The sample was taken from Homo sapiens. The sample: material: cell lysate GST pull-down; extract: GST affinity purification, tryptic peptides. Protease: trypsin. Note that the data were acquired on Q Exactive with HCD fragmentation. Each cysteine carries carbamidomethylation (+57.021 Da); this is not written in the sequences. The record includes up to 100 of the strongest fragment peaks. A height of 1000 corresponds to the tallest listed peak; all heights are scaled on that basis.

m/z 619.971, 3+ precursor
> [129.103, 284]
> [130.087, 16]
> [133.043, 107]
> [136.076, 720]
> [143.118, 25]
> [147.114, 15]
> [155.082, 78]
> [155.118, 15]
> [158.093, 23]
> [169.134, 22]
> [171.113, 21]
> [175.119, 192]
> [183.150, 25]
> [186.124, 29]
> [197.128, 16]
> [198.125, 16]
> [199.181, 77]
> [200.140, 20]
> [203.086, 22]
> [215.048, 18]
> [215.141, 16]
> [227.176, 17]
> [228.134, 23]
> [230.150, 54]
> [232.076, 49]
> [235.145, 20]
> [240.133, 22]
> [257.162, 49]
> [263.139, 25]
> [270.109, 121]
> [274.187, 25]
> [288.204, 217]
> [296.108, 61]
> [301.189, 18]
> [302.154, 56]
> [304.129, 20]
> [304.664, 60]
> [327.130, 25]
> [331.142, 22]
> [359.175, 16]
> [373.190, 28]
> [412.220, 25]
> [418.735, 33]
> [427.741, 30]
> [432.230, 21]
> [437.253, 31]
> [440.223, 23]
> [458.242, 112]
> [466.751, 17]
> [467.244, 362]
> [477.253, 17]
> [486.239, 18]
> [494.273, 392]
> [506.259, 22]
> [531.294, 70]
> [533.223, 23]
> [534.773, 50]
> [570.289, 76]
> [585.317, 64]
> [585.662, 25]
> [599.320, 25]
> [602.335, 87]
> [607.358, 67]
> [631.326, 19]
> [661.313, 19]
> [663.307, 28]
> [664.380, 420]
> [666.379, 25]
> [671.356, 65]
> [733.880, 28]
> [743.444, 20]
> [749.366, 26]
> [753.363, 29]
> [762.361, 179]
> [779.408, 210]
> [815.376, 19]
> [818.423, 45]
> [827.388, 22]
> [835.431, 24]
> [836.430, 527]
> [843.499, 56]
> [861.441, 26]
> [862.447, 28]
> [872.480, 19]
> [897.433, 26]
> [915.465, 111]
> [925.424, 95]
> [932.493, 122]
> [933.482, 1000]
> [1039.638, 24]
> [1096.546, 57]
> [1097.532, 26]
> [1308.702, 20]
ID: TKAMVACYPGN(+0.98)GLGYVR
ID confidence: 0.99
Mods: deamidation on N11 | Matched intensity: 70% | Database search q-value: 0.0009 | Precursor neutral mass: 1856.891 Da
Assignments:
| m/z | ion |
|---|---|
| 133.043 | C(cam) immonium |
| 136.076 | Y immonium |
| 143.118 | VA-28 internal |
| 155.082 | PG internal |
| 158.093 | y1-17 |
| 171.113 | VA internal |
| 175.119 | y1 |
| 200.140 | KA internal |
| 203.086 | AM internal |
| 228.134 | GLG internal |
| 230.150 | b2 |
| 232.076 | AC internal |
| 235.145 | YV-28 internal |
| 257.162 | y2-17 |
| 263.139 | YV internal |
| 270.109 | PGN(+0.98) internal |
| 274.187 | y2 |
| 301.189 | b3 |
| 302.154 | AMV internal |
| 327.130 | PGN(+0.98)G internal |
| 331.142 | VAC internal |
| 373.190 | AMVA internal |
| 432.230 | b4 |
| 437.253 | y3 |
| 467.244 | y9^2 |
| 477.253 | y4-17 |
| 494.273 | y4 |
| 531.294 | b5 |
| 602.335 | b6 |
| 607.358 | y5 |
| 664.380 | y6 |
| 762.361 | b7 |
| 779.408 | y7 |
| 836.430 | y8 |
| 897.433 | a8 |
| 925.424 | b8 |
| 933.482 | y9 |
| 1096.546 | y10 |